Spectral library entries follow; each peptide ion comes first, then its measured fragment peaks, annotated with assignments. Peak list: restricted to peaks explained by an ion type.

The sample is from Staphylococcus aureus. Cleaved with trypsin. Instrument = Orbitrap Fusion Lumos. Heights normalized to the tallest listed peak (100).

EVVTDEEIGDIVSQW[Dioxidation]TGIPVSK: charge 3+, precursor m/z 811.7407
Mz 129.1020 Int 3 y1-H2O | Mz 169.1333 Int 4 internal PV-CO | Mz 197.1282 Int 4 internal PV | Mz 201.1231 Int 13 a2 | Mz 216.0976 Int 5 internal SQ | Mz 216.1342 Int 4 y2-H2O
Mz 229.1181 Int 11 b2 | Mz 234.1446 Int 24 y2 | Mz 284.1604 Int 5 internal PVS | Mz 286.1396 Int 5 internal IGD | Mz 310.1759 Int 4 b3-H2O | Mz 328.1866 Int 3 b3
Mz 333.2130 Int 3 y3 | Mz 346.1247 Int 4 internal TDE | Mz 374.1192 Int 5 internal DEE | Mz 411.2237 Int 3 b4-H2O | Mz 412.2551 Int 4 y4-H2O | Mz 430.2658 Int 100 y4
Mz 434.1668 Int 4 internal SQW[Dioxidation] | Mz 475.1675 Int 10 internal TDEE | Mz 526.2467 Int 3 b5-H2O | Mz 543.3503 Int 3 y5 | Mz 544.2549 Int 3 b5 | Mz 600.3707 Int 9 y6
Mz 655.2933 Int 5 b6-H2O | Mz 673.3022 Int 8 b6 | Mz 701.4188 Int 13 y7 | Mz 784.3364 Int 8 b7-H2O | Mz 802.3459 Int 18 b7 | Mz 897.4179 Int 5 b8-H2O
Mz 902.4577 Int 5 y8-NH3 | Mz 915.4293 Int 10 b8 | Mz 919.4833 Int 13 y8 | Mz 954.4415 Int 3 b9-H2O | Mz 972.4510 Int 6 b9 | Mz 1030.5225 Int 5 y9-NH3
Mz 1047.5500 Int 7 y9 | Mz 1069.4669 Int 3 b10-H2O | Mz 1087.4777 Int 18 b10 | Mz 1116.5632 Int 3 y10-H2O | Mz 1134.5762 Int 41 y10 | Mz 1200.5599 Int 6 b11
Mz 1233.6450 Int 11 y11
Confidence in the match: fairly confident

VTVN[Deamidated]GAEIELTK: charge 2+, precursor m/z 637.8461
Mz 130.0866 Int 4 y1-NH3 | Mz 147.1133 Int 10 y1 | Mz 173.1291 Int 25 a2 | Mz 183.1136 Int 12 b2-H2O | Mz 201.1243 Int 18 b2 | Mz 248.1628 Int 3 y2
Mz 282.1823 Int 4 b3-H2O | Mz 361.2456 Int 4 y3 | Mz 373.1346 Int 2 internal N[Deamidated]GAE | Mz 490.2904 Int 7 y4 | Mz 603.3755 Int 7 y5 | Mz 732.4177 Int 8 y6
Mz 803.4624 Int 7 y7 | Mz 860.4730 Int 13 y8 | Mz 958.4855 Int 4 y9-NH3 | Mz 975.5057 Int 100 y9 | Mz 1074.5752 Int 35 y10
Confidence in the match: confident

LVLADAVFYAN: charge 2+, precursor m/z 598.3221
Mz 120.0805 Int 20 F immonium | Mz 133.0603 Int 100 y1 | Mz 136.0753 Int 68 Y immonium | Mz 171.1127 Int 5 internal AV | Mz 185.1644 Int 44 a2 | Mz 186.0877 Int 5 y2-H2O
Mz 187.0708 Int 35 y2-NH3 | Mz 204.0975 Int 47 y2 | Mz 207.1125 Int 14 internal YA-CO | Mz 213.1595 Int 36 b2 | Mz 235.1072 Int 20 internal YA | Mz 247.1450 Int 6 internal VF
Mz 258.1084 Int 11 internal ADA | Mz 283.1443 Int 24 internal FY-CO | Mz 284.1968 Int 8 internal VLA | Mz 286.1389 Int 11 internal DAV | Mz 300.1565 Int 12 internal LAD | Mz 311.1392 Int 28 internal FY
Mz 318.1824 Int 9 internal AVF | Mz 326.2442 Int 8 b3 | Mz 357.1787 Int 13 internal ADAV | Mz 367.1620 Int 7 y3 | Mz 371.1927 Int 20 internal LADA | Mz 382.1768 Int 14 internal FYA
Mz 397.2771 Int 5 b4 | Mz 399.2250 Int 16 internal VLAD | Mz 410.2065 Int 6 internal VFY | Mz 433.2067 Int 6 internal DAVF | Mz 494.2987 Int 10 b5-H2O | Mz 512.3098 Int 10 b5
Mz 514.2361 Int 7 y4 | Mz 583.3459 Int 36 b6 | Mz 667.3149 Int 7 y6-NH3 | Mz 682.4141 Int 23 b7 | Mz 829.4821 Int 12 b8
Confidence in the match: confident